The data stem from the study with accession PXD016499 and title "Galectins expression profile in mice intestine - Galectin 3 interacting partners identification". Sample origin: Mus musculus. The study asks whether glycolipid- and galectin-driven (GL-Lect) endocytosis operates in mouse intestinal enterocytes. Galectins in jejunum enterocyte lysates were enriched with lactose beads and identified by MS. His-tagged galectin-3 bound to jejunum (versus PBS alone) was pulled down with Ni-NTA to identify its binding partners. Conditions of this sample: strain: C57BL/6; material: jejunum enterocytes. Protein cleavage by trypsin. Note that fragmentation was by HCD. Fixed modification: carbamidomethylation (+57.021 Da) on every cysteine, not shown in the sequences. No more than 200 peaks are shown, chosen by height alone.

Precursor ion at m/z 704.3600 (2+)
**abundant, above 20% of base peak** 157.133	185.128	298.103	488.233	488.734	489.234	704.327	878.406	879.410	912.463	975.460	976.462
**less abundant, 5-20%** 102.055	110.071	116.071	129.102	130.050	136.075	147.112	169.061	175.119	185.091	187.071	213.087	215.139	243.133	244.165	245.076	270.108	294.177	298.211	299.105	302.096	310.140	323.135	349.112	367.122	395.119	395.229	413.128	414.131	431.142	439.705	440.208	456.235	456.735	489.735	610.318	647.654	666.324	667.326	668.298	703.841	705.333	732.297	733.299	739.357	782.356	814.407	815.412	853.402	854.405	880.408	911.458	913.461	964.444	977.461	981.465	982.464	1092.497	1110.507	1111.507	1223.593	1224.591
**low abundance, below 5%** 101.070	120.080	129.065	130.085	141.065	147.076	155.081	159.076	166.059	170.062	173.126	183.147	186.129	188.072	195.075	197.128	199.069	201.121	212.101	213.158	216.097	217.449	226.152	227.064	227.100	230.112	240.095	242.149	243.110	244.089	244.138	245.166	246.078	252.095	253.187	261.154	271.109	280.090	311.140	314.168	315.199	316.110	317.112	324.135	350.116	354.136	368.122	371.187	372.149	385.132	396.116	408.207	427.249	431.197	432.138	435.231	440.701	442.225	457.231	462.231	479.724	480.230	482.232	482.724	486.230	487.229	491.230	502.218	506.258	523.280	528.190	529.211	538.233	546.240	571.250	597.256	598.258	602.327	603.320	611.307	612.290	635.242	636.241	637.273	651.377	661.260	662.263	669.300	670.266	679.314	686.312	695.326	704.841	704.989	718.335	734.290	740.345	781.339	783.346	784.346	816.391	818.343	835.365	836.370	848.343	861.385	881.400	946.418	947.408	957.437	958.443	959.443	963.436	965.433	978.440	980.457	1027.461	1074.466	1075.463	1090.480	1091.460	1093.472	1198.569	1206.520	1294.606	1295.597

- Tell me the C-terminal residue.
  It is lysine (K).

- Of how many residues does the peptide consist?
  The peptide has 12 residues.

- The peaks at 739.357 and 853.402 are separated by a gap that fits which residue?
  Delta = 114.045; match: asparagine (N) (residue mass 114.043).

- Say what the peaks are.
  147.112 y1, 294.177 y2, 395.229 y3, 523.280 y4, 610.318 y5, 739.357 y6, 853.402 y7, 981.465 y8, 491.230 y8++, 1110.507 y9, 1223.593 y10, 612.290 y10++, 1294.606 y11, 185.128 b2, 298.211 b3, 427.249 b4, 129.102 y1-H2O, 130.085 y1-NH3, 506.258 y4-NH3, 963.436 y8-H2O, 964.444 y8-NH3, 482.232 y8-H2O++, 482.724 y8-NH3++, 1092.497 y9-H2O, 1093.472 y9-NH3, 157.133 a2, 314.168 int. ALE, 372.149 int. EQN, 442.225 int. ALEQ, 101.070 Imm-Q, 102.055 Imm-E, 120.080 Imm-F, 186.129 b2 iso1, 854.405 y7 iso1, 982.464 y8 iso1, 1111.507 y9 iso1, 1224.591 y10 iso1

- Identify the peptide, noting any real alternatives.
  IALEQNESQTFK [very strong]
Apparently also in the isolation window: EGEDPPDGFM[Oxidation]APK, 2+, precursor 703.30. Ions: 187.071 b2, 244.165 y2, 315.199 y3, 431.142 b4, 528.190 b5, 666.324 y6, 878.406 y8, 975.460 y9, 1090.480 y10